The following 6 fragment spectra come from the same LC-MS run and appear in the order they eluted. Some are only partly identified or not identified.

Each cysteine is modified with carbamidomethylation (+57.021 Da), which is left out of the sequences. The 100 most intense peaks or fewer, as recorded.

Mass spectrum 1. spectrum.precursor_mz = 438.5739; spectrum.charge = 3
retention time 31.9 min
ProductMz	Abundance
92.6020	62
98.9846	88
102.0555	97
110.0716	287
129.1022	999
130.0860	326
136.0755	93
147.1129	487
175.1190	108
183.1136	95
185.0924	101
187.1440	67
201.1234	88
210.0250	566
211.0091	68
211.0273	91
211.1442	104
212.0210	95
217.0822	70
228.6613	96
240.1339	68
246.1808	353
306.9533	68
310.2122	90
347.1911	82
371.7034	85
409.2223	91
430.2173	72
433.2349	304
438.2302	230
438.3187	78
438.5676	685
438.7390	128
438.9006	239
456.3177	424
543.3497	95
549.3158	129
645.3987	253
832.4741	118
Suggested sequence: unidentified

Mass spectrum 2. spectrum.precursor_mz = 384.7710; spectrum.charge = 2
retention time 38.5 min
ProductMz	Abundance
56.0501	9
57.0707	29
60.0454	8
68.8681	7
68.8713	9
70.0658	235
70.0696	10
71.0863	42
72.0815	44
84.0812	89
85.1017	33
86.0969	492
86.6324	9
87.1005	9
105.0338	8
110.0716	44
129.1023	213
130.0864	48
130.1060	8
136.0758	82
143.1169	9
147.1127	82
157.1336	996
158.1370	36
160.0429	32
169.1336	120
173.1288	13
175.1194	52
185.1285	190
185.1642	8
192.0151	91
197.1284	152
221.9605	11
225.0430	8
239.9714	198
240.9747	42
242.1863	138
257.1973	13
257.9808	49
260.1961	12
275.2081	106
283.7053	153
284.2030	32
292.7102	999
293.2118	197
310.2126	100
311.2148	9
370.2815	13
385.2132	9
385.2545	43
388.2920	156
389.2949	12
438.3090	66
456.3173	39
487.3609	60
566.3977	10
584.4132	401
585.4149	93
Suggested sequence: AIPVLKK (prob. 0.90)
Ion assignments:
292.7102 → y5^2+
157.1336 → a2
86.0969 → imm(L/I)
584.4132 → y5
70.0658 → imm(P)
129.1023 → y1-H2O
293.2118 → y5^2+ isotope
185.1285 → b2
388.2920 → y3
197.1284 → int PV
242.1863 → int LK
169.1336 → int PV-CO
275.2081 → y2
310.2126 → int IPV
585.4149 → y5 isotope
84.0812 → imm(K-NH3)
147.1127 → y1
438.3090 → int PVLK
487.3609 → y4
130.0864 → y1-NH3
72.0815 → imm(V)
158.1370 → a2 isotope
257.1973 → y2-H2O
370.2815 → y3-H2O
389.2949 → y3 isotope
311.2148 → int IPV isotope
87.1005 → imm(L/I) isotope
130.1060 → y1-H2O isotope

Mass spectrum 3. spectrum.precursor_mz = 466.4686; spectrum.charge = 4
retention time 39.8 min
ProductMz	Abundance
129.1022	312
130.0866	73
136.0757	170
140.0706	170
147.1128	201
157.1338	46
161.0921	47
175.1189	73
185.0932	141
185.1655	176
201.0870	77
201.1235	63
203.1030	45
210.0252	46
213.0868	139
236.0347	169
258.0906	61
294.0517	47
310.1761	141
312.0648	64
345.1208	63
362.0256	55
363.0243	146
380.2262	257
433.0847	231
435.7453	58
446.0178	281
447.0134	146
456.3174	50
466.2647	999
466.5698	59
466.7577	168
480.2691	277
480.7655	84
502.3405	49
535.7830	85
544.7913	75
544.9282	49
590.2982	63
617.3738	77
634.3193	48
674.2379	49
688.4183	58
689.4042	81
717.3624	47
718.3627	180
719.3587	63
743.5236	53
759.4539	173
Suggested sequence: ETPCSAEEAEAADKKAR (prob. 0.98)
Ion assignments:
480.2691 → y9^2+
380.2262 → y7^2+
759.4539 → y7
213.0868 → b2-H2O
535.7830 → y10-H2O^2+
617.3738 → y5
544.7913 → y10^2+
175.1189 → y1
345.1208 → int PCS
688.4183 → y6
435.7453 → y8-H2O^2+
502.3405 → y4
544.9282 → y15^3+
203.1030 → a2

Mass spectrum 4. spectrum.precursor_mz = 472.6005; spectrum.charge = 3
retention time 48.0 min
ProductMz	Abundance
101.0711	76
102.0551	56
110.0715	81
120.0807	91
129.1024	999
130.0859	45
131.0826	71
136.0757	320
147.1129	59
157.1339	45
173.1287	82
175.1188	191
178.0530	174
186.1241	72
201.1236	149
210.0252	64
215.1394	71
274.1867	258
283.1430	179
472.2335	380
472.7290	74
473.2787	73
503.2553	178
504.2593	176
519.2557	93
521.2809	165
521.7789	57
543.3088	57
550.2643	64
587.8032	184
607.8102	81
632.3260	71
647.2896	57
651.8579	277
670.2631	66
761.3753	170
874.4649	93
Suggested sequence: IKDGKLELEQSR (prob. 0.98)
Ion assignments:
651.8579 → y11^2+
175.1188 → y1
587.8032 → y10^2+
761.3753 → y6
521.2809 → y9-H2O^2+
874.4649 → y7
519.2557 → y4
101.0711 → imm(Q)
632.3260 → y5
521.7789 → y9-H2O^2+ isotope
102.0551 → imm(E)

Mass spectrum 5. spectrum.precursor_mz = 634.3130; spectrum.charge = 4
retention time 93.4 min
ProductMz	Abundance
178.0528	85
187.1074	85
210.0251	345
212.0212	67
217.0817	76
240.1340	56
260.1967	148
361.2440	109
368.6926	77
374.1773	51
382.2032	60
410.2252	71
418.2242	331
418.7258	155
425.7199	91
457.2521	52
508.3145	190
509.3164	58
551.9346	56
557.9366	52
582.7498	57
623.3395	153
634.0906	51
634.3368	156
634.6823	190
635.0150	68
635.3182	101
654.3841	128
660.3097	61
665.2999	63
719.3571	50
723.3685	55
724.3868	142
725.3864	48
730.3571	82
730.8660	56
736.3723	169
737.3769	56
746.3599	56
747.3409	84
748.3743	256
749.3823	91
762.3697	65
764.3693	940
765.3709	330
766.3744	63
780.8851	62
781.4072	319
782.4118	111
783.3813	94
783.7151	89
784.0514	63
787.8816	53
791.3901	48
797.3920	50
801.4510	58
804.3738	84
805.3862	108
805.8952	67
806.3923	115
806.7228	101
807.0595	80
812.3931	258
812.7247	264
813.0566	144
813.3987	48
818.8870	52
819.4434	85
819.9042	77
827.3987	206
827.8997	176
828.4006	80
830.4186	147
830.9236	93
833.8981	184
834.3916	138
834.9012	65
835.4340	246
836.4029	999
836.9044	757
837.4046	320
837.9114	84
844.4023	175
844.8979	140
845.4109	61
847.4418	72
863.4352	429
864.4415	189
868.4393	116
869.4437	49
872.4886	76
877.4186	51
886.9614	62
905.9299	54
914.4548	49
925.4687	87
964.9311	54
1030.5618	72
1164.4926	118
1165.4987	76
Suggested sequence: unassigned

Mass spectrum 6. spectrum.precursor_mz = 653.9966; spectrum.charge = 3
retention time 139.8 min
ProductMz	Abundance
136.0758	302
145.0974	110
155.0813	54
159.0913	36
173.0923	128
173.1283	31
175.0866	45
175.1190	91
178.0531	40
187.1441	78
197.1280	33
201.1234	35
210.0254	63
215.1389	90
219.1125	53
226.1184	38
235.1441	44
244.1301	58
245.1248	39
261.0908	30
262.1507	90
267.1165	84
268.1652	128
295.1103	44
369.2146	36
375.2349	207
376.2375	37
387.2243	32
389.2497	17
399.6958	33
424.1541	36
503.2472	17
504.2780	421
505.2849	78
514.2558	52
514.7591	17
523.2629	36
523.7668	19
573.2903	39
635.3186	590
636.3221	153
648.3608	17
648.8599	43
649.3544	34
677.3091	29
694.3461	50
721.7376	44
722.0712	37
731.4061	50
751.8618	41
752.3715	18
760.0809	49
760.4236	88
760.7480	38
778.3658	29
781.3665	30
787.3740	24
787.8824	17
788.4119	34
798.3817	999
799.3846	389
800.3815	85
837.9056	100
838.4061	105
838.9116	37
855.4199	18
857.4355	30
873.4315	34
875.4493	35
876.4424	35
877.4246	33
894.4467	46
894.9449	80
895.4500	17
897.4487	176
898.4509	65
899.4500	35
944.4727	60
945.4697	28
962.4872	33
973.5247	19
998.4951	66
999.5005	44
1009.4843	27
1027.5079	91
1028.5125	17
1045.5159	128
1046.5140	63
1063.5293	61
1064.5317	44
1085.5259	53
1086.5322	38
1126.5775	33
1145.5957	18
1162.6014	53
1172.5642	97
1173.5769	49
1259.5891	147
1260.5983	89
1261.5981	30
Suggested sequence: unidentified

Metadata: Source species: Arabidopsis thaliana. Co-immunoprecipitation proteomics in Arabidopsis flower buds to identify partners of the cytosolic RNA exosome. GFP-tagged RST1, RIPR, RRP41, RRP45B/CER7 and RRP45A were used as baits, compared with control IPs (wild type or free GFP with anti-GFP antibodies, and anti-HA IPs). Experimental condition: strain: Col-0; material: flower buds. Enzyme used for proteolysis: trypsin. Data acquired on Q Exactive.